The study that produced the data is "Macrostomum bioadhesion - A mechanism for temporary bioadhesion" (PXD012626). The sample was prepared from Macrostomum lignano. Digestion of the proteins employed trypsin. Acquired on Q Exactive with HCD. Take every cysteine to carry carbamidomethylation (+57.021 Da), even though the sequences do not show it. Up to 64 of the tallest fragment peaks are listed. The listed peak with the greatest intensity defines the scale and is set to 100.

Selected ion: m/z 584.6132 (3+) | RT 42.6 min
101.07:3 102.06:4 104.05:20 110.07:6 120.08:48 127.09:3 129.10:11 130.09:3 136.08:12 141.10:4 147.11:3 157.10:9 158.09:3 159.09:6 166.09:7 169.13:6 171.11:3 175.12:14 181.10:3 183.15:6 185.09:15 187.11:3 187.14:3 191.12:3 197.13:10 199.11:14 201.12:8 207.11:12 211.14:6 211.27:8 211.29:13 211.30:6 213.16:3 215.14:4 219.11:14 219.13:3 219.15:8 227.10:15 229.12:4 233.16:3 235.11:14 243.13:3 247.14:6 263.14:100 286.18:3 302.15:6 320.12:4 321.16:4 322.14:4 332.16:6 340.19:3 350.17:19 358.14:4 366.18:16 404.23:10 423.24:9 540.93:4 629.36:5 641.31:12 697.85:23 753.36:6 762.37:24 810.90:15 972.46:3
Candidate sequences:
#1 MPELDTEEIRDTFR [very strong]
Modifications: none | Chemical formula: C74H118N20O27S | Error: -1.0 ppm | Explained intensity: 32% | Backbone bonds with an ion: 7 of 13 | Measured neutral mass: 1750.818 Da
Labelled peaks: 102.06: E immonium | 104.05: M immonium | 120.08: F immonium | 158.09: y1-NH3 | 175.12: y1 | 340.19: int. PEL | 358.14: b3 | 404.23: y6++ | 423.24: y3 | 540.93: y13+++ | 641.31: y10++ | 697.85: y11++ | 753.36: y12-H2O++ | 762.37: y12++ | 810.90: y13++